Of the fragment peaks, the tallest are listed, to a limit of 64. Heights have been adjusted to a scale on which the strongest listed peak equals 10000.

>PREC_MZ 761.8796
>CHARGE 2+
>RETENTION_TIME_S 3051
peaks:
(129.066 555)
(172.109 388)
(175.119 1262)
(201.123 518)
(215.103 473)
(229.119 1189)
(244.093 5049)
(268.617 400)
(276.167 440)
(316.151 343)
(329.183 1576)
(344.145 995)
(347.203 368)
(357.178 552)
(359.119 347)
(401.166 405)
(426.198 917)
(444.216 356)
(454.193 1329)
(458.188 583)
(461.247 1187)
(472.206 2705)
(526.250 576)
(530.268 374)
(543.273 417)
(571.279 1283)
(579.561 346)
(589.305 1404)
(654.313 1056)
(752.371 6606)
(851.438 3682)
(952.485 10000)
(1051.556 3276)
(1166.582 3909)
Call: AGDLDVTVYQNATR, probability 99%
Modifications: none
Chemical formula: C64H103N19O24
Calculated mass: 1521.7423 Da
Error: +1.5 ppm
Intensity explained: 92%
Bond coverage: 12 of 13
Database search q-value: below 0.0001
From protein: Monosaccharide ABC transporter substrate-binding protein, CUT2 family (Pden_1681, A1B2N4)
Protein's organism: Paracoccus denitrificans
Observed mass: 1521.745 Da
Residues whose order the peaks leave open: A1-G2
Ion assignments:
- y1, 175.119
- y2, 276.167
- y3, 347.203
- y4, 461.247
- y5, 589.305
- y6, 752.371
- y7, 851.438
- y8, 952.485
- y9, 1051.556
- y10, 1166.582
- b2, 129.066
- b3, 244.093
- b4, 357.178
- b5, 472.206
- b6, 571.279
- y4-NH3, 444.216
- b5-H2O, 454.193
- b7-H2O, 654.313
- a4, 329.183
- int VT, 201.123
- int DV, 215.103
- int DL, 229.119
- int DVT, 316.151
- int DLD, 344.145
- int GDLD, 401.166

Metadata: Material from Paracoccus denitrificans PD1222 was analysed. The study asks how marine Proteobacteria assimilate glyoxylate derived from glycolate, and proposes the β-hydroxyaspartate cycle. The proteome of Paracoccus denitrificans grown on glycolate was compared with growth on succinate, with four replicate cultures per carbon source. Recorded for this sample: strain: PD1222; material: cells; time: mid-exponential phase; extract: SDS lysate, tryptic peptides (SP3). The digestion used trypsin. Instrument = Q Exactive.